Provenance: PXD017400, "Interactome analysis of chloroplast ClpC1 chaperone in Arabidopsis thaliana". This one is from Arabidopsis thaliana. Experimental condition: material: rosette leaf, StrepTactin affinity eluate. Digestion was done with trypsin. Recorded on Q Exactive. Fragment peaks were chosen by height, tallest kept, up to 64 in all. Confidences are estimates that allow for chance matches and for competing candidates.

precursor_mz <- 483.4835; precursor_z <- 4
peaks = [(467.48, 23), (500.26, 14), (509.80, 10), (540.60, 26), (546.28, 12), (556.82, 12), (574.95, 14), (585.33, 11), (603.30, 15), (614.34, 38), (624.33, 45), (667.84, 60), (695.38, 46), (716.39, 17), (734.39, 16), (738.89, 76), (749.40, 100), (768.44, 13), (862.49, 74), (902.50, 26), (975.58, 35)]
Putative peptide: FM[Oxidation]C[Carbamidomethyl]SYGGHILPRPHDK
Estimated confidence: 99%
Chemical formula: C85H127N25O23S2
Monoisotopic mass: 1929.8978 Da
Explained intensity: 56%
Measured neutral mass: 1929.905 Da
Order not fixed by the main ion series: F1-M2, Y5-G6, P11-K16
Marked peaks:
m/z 749.40: y6
m/z 738.89: y13²⁺
m/z 862.49: y7
m/z 695.38: y12²⁺
m/z 975.58: y8
m/z 603.30: int(PRPHD)
m/z 556.82: y9²⁺
m/z 546.28: y14³⁺
m/z 585.33: y10²⁺